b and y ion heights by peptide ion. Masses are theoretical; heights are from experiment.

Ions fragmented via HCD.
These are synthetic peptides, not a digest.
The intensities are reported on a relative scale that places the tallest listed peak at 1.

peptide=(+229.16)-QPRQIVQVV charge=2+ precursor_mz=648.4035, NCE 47
[358.229, 1.00] (b1)
[370.224, 0.46] (b4(2+))
[426.766, 0.32] (b5(2+))
[476.301, 0.21] (b6(2+))
[540.330, 0.17] (b7(2+))
[611.383, 0.15] (b3)
[118.086, 0.11] (y1)
[938.578, 0.10] (y8)
[217.155, 0.08] (y2)
[739.441, 0.07] (b4)
[852.525, 0.07] (b5)
[951.594, 0.07] (b6)
[455.282, 0.04] (b2)
[1079.652, 0.03] (b7)
[841.525, 0.01] (y7)

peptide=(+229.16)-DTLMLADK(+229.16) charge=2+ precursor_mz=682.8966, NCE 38
[376.276, 1.00] (y1)
[690.369, 0.58] (b4)
[559.329, 0.47] (b3)
[345.197, 0.46] (b1)
[446.245, 0.38] (b2)
[562.340, 0.36] (y3)
[803.453, 0.30] (b5)
[989.518, 0.29] (b7)
[675.424, 0.26] (y4)
[806.464, 0.22] (y5)
[491.303, 0.21] (y2)
[874.491, 0.15] (b6)
[1020.596, 0.13] (y7)
[919.548, 0.09] (y6)

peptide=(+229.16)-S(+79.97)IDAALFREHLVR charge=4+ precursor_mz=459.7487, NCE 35
[535.317, 1.00] (y8(2+))
[570.835, 0.69] (y9(2+))
[478.775, 0.65] (y7(2+))
[606.354, 0.40] (y10(2+))
[625.280, 0.28] (b3)
[175.119, 0.25] (y1)
[696.317, 0.17] (b4)
[357.214, 0.12] (y8(3+))
[387.271, 0.11] (y3)
[397.169, 0.09] (b1)
[274.187, 0.08] (y2)
[405.241, 0.08] (y6(2+))
[524.330, 0.07] (y4)
[653.373, 0.07] (y5)
[767.354, 0.06] (b5)
[380.893, 0.05] (y9(3+))
[663.867, 0.04] (y11(2+))
[262.669, 0.03] (y4(2+))
[404.572, 0.02] (y10(3+))

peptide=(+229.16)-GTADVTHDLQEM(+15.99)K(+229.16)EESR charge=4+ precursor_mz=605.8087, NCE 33
[574.303, 1.00] (b4)
[755.374, 0.56] (y10(2+))
[513.756, 0.52] (b8(2+))
[774.419, 0.46] (b6)
[673.372, 0.41] (b5)
[549.605, 0.32] (y11(3+))
[262.151, 0.24] (y2)
[697.861, 0.24] (y9(2+))
[823.904, 0.24] (y11(2+))
[634.328, 0.14] (b10(2+))
[570.298, 0.13] (b9(2+))
[456.243, 0.11] (b7(2+))
[583.288, 0.10] (y12(3+))
[641.319, 0.10] (y8(2+))
[698.849, 0.10] (b11(2+))
[874.428, 0.10] (y12(2+))
[577.290, 0.08] (y7(2+))
[616.310, 0.08] (y13(3+))
[720.361, 0.07] (b15(3+))
[175.119, 0.04] (y1)
[391.194, 0.04] (y3)
[459.276, 0.04] (b3)
[512.768, 0.03] (y6(2+))
[677.347, 0.03] (b14(3+))

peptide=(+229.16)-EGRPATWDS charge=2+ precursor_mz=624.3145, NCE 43
[571.793, 1.00] (b8(2+))
[359.213, 0.34] (b1)
[889.416, 0.28] (y8)
[416.234, 0.16] (b2)
[676.294, 0.16] (y6)
[421.240, 0.15] (b6(2+))
[514.280, 0.15] (b7(2+))
[221.077, 0.11] (y2)
[106.050, 0.08] (y1)
[370.716, 0.07] (b5(2+))
[407.156, 0.07] (y3)
[841.473, 0.07] (b6)
[335.198, 0.04] (b4(2+))
[508.204, 0.03] (y4)
[669.388, 0.03] (b4)
[740.425, 0.03] (b5)

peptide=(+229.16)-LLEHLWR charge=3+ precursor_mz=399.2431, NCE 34
[585.381, 1.00] (b3)
[474.282, 0.99] (y3)
[361.198, 0.73] (y2)
[456.338, 0.56] (b2)
[343.254, 0.54] (b1)
[361.724, 0.39] (b4(2+))
[306.174, 0.38] (y4(2+))
[175.119, 0.34] (y1)
[611.341, 0.22] (y4)
[722.440, 0.06] (b4)
[740.384, 0.05] (y5)
[427.238, 0.04] (y6(2+))
[853.468, 0.04] (y6)
[418.266, 0.02] (b5(2+))
[370.696, 0.01] (y5(2+))

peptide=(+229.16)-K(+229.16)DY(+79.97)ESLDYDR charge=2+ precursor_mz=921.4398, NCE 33
[453.209, 1.00] (y3)
[175.119, 0.93] (y1)
[702.455, 0.32] (b2)
[1389.670, 0.25] (b7)
[834.384, 0.16] (b9(2+))
[1667.761, 0.16] (b9)
[587.428, 0.14] (b1)
[1140.425, 0.13] (y8)
[695.339, 0.12] (b7(2+))
[768.352, 0.12] (y6)
[568.236, 0.11] (y4)
[290.146, 0.08] (y2)
[1074.527, 0.07] (b4)
[1255.451, 0.04] (y9)
[681.320, 0.03] (y5)
[776.870, 0.03] (b8(2+))
[637.825, 0.02] (b6(2+))
[897.395, 0.02] (y7)
[1274.643, 0.02] (b6)
[581.283, 0.01] (b5(2+))
[1161.559, 0.01] (b5)
[1552.734, 0.01] (b8)

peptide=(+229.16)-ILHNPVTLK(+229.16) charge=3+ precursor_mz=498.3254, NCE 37
[354.224, 1.00] (b4(2+))
[590.407, 0.90] (y3)
[456.338, 0.67] (b2)
[297.202, 0.49] (b3(2+))
[376.276, 0.46] (y1)
[593.397, 0.33] (b3)
[489.360, 0.25] (y2)
[402.750, 0.24] (b5(2+))
[343.254, 0.23] (b1)
[707.440, 0.20] (b4)
[786.529, 0.20] (y5)
[689.476, 0.13] (y4)
[393.768, 0.04] (y5(2+))
[452.284, 0.01] (b6(2+))